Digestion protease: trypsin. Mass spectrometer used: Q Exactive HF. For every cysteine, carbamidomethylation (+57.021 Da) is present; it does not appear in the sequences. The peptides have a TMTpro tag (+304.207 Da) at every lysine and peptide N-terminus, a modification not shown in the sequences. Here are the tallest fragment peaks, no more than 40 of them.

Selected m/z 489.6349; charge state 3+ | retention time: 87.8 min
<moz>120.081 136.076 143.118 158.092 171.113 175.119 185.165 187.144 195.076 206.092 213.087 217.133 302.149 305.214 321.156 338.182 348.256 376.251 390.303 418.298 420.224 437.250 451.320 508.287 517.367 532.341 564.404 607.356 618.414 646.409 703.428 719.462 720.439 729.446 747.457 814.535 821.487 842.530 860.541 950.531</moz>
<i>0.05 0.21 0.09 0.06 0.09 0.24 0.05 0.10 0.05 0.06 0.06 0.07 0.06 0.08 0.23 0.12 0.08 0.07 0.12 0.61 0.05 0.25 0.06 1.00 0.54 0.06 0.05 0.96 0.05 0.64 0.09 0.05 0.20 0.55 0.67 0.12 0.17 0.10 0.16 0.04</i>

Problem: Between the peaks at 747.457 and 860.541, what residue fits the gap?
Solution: The interval measures 113.084 and matches leucine or isoleucine (L/I), residue mass 113.084.

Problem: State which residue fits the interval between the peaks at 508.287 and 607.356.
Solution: The step is 99.069; valine (V) has residue mass 99.068 and matches it.

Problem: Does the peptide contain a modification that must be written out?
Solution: None.

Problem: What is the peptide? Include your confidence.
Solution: LVETLVAVYR
Confidence in the match: firm

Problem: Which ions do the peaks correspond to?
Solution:
  175.12 y1
  338.18 y2
  437.25 y3
  508.29 y4
  607.36 y5
  720.44 y6
  821.49 y7
  950.53 y8
  418.30 b1
  517.37 b2
  646.41 b3
  747.46 b4
  860.54 b5
  158.09 y1-17
  321.16 y2-17
  420.22 y3-17
  729.45 b4-18
  842.53 b5-18
  390.30 a1
  618.41 a3
  719.46 a4
  143.12 int. VA-28
  171.11 int. VA
  136.08 immonium Y
  305.21 whole tag